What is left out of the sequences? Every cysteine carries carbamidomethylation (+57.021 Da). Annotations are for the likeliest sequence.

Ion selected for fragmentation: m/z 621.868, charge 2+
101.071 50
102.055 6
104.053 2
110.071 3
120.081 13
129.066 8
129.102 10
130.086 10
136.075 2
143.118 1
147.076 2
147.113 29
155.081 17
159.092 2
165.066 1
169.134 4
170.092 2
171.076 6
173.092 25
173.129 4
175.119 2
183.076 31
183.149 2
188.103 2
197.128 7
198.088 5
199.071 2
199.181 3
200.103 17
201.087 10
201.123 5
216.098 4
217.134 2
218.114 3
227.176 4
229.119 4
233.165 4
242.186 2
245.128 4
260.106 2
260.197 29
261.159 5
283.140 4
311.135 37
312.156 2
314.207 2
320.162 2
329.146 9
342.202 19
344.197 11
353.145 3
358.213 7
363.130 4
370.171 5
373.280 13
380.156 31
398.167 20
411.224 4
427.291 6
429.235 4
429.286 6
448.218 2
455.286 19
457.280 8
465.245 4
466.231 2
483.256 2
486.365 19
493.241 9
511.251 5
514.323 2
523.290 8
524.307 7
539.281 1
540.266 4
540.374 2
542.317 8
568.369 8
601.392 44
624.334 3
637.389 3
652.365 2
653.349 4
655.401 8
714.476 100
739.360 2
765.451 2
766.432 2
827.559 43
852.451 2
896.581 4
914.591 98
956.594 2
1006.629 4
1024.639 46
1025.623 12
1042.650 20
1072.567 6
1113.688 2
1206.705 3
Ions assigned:
- 147.113: y1
- 260.197: y2
- 373.280: y3
- 486.365: y4
- 601.392: y5
- 714.476: y6
- 827.559: y7
- 914.591: y8
- 1042.650: y9
- 1113.688: y10
- 201.087: b2
- 329.146: b3
- 129.102: y1-18
- 130.086: y1-17
- 242.186: y2-18
- 896.581: y8-18
- 1024.639: y9-18
- 1025.623: y9-17
- 183.076: b2-18
- 311.135: b3-18
- 398.167: b4-18
- 511.251: b5-18
- 624.334: b6-18
- 739.360: b7-18
- 852.451: b8-18
- 102.055: a1
- 173.092: a2
- 173.129: int(SL-28)
- 188.103: int(QS-28)
- 198.088: int(QS-18)
- 199.181: int(LL-28)
- 200.103: int(AQ)
- 201.123: int(SL)
- 216.098: int(QS)
- 227.176: int(LL)
- 229.119: int(LD)
- 314.207: int(SLL)
- 342.202: int(LLD)
- 429.235: int(SLLD)
- 455.286: int(LLDL)
- 101.071: imm. Q
Interpretation: EAQSLLDLIIK [0.99]
Modified residues: none
Calculated monoisotopic mass: 1241.7231 Da
Share of listed intensity explained: 73%
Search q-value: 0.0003
Stretches of unproven order: none

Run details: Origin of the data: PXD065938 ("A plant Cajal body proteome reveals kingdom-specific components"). The sample under study is from Nicotiana benthamiana. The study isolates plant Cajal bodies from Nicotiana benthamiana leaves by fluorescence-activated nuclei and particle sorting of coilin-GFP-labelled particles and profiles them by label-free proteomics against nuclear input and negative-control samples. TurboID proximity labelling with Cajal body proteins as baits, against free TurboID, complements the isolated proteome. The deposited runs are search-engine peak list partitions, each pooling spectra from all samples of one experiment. Sample details: material: leaf nuclear fractions and isolated Cajal bodies; extract: fluorescence-activated sorted nuclei and particles, crosslink reversed; method: label-free, Orbitrap Exploris 480, top20 HCD; pooled peak list. Digestion was done with trypsin. The peak lists were processed by MaxQuant, which moves fragments of known charge to their 1+ m/z.